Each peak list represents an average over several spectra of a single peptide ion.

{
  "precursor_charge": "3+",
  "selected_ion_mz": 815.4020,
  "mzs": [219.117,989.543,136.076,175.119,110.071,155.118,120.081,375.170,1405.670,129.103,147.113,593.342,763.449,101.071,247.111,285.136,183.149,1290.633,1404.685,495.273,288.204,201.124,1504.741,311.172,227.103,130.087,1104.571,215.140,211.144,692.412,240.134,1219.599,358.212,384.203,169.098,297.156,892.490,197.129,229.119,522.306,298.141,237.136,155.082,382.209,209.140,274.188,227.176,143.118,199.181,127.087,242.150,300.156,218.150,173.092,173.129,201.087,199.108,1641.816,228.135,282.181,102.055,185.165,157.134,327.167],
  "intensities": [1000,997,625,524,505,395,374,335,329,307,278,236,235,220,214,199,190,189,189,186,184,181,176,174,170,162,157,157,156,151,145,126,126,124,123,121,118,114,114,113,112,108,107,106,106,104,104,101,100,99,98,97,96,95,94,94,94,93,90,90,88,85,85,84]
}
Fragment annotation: 175.119 -> y1 +R | 522.306 -> y4 +FVT | 593.342 -> y5 +A | 692.412 -> y6 +V | 763.449 -> y7 +A | 892.490 -> y8 +E | 989.543 -> y9 +P | 495.273 -> y9++ | 1104.571 -> y10 +D | 1219.599 -> y11 +D | 1290.633 -> y12 +A | 1405.670 -> y13 +N(deam) | 1504.741 -> y14 +V | 247.111 -> b2 +M(ox)V | 375.170 -> b3 +Q | 358.212 -> y3-NH3 | 311.172 -> b3-CH4SO | 382.209 -> b4-CH4SO | 219.117 -> a2 | 169.098 -> int(AP) | 173.092 -> int(EA-CO) | 173.129 -> int(VT-CO) | 183.149 -> int(PI-CO) | 199.108 -> int(PE-CO) | 201.087 -> int(EA) | 201.124 -> int(VT) | 209.140 -> int(HV-CO) | 211.144 -> int(PI) | 227.103 -> int(PE) | 228.135 -> int(VQ) | 237.136 -> int(HV) | 242.150 -> int(AVA) | 282.181 -> int(API) | 285.136 -> int(FH) | 297.156 -> int(QAP) | 298.141 -> int(PEA) | 300.156 -> int(EAV) | 384.203 -> int(FHV) | 101.071 -> imm Q | 102.055 -> imm E | 110.071 -> imm H | 120.081 -> imm F
Putative peptide: M(ox)VQAPIFHVN(deam)ADDPEAVAFVTR, secure, 99%
PTMs: oxidation on M1 and deamidation on N10 | Elemental formula: C109H166N28O34S | Monoisotopic mass: 2443.1842 Da | Explained intensity: 71% | Bond coverage: 14 of 21 | Residues whose order the peaks leave open: M1-V2, A4-H8, F19-T21

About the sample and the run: Species of origin: Escherichia coli. Fragmentation used: HCD.